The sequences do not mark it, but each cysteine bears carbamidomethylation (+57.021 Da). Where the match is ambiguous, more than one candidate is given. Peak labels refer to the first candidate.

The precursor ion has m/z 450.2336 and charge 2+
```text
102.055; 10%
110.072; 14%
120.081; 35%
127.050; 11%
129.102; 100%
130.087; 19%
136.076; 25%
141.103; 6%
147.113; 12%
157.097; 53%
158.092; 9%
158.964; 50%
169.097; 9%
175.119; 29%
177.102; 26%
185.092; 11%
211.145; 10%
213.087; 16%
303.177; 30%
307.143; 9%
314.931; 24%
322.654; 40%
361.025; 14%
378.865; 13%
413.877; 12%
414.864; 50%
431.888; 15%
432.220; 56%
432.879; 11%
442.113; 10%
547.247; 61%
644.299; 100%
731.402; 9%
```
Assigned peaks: y1 +R 175.119, y3 +AG 303.177, y4 +Q(deam) 432.220, y5 +D 547.247, y6 +P 644.299, y6^2+ 322.654, b2 +GV 157.097, y1-NH3 158.092, a2 129.102, PD-CO internal 185.092, PD internal 213.087
Call: GVVPDQ(deam)AGR
Reliability: 99%
Alternatives: n/a
Monoisotopic mass: 898.4508 Da
Matched intensity: 56%
Bond coverage: 6 of 8
Source protein: Galectin-7 (Lgals7, P97590)
Location: 24-32
Protein's organism: Rattus norvegicus
Residues the ladder does not order: G1-V2, A7-G8

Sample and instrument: Sample: Rattus norvegicus. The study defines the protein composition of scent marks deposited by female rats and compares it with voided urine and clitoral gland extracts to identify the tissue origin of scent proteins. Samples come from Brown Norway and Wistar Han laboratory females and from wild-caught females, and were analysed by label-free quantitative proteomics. Sample details: method: nanoLC-MS/MS, data-dependent acquisition, label-free. The digest was prepared with trypsin.